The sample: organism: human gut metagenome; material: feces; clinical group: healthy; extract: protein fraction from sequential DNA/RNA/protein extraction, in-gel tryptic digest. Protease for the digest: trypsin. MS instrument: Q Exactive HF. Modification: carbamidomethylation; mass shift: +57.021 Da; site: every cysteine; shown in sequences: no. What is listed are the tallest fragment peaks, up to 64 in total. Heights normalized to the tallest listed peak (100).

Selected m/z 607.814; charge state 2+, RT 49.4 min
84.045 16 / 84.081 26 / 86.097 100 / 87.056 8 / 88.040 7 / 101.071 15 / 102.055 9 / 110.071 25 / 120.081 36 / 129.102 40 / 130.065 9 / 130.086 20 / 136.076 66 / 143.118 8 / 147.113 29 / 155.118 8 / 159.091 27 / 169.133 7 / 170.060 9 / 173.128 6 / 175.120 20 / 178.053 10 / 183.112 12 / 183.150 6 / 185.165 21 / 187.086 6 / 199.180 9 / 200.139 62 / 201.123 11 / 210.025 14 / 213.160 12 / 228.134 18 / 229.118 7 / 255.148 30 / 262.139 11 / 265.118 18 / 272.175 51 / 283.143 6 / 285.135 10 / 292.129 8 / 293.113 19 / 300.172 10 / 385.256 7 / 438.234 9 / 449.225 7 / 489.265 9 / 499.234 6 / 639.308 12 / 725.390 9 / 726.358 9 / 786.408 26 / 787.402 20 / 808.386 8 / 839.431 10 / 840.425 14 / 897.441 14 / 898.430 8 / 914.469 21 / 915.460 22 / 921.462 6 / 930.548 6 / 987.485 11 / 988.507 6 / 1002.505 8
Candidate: NLFDHVNIDK
Posterior probability: 85%
Other candidates: n/a
PTMs: none | Elemental formula: C54H83N15O17 | Theoretical neutral mass: 1213.6091 Da | Share of listed intensity explained: 40% | Bonds covered: 6 of 9 | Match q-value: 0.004 | Precursor neutral mass: 1213.613 Da
Explained peaks: Imm-K-17 at 84.081, Imm-L/I at 86.097, a1 at 87.056, Imm-D at 88.040, Imm-H at 110.071, Imm-F at 120.081, y1-18 at 129.102, y1-17 at 130.086, y1 at 147.113, a2 at 200.139, b2 at 228.134, y2 at 262.139, y4 at 489.265, y6 at 725.390, b6 at 726.358, y7 at 840.425, y8 at 987.485